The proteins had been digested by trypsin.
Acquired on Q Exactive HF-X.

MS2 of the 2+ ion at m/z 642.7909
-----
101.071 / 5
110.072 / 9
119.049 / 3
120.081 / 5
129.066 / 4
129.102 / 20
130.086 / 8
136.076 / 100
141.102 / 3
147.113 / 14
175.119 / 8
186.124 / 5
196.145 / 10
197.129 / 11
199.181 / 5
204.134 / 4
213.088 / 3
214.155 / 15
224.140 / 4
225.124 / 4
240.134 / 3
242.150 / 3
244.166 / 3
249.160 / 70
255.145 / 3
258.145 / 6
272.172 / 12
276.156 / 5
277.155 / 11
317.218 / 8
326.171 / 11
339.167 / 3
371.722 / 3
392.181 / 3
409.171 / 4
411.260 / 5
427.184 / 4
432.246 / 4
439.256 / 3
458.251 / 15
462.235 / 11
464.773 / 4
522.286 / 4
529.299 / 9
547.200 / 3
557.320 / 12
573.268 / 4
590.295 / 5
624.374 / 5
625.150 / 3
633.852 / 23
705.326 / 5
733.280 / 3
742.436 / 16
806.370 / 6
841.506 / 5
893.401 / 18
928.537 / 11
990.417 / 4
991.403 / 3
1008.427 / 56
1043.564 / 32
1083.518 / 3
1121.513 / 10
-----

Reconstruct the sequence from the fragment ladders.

The precursor sits at m/z 642.7909 with charge 2+, so the neutral mass is 1283.567 Da.

y ladder as read from the C-terminus, with water plus a proton (19.018) as the base:
y1 147.113: +128.095 = K
y2 276.156: +129.043 = E
y3 462.235: +186.079 = W
y4 590.295: +128.060 = Q
y5 705.326: +115.031 = D
y6 806.370: +101.044 = T
y7 893.401: +87.031 = S
y8 1008.427: +115.026 = D
y9 1121.513: +113.086 = L/I
Remaining mass between the last y ion and MH+: 163.06 = Y

We read the b series from the N-terminus, starting from a proton (1.007):
b2 277.155: +276.148 = a gap (could be L/I + Y, in either order)
b3 392.181: +115.026 = D

YLDSTDQWEK matches; calculated mass 1283.567 Da. The ladders do not distinguish L from I.

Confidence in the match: near certain, 99%
Annotation:
imm(Q)	101.071
y1-H2O+	129.102
y1-NH3+	130.086
imm(Y)	136.076
y1+	147.113
a2+	249.160
y2-H2O+	258.145
y2+	276.156
b2+	277.155
b3+	392.181
y3+	462.235
y4-NH3+	573.268
y4+	590.295
y5+	705.326
y6+	806.370
y7+	893.401
y8-H2O+	990.417
y8+	1008.427
y9+	1121.513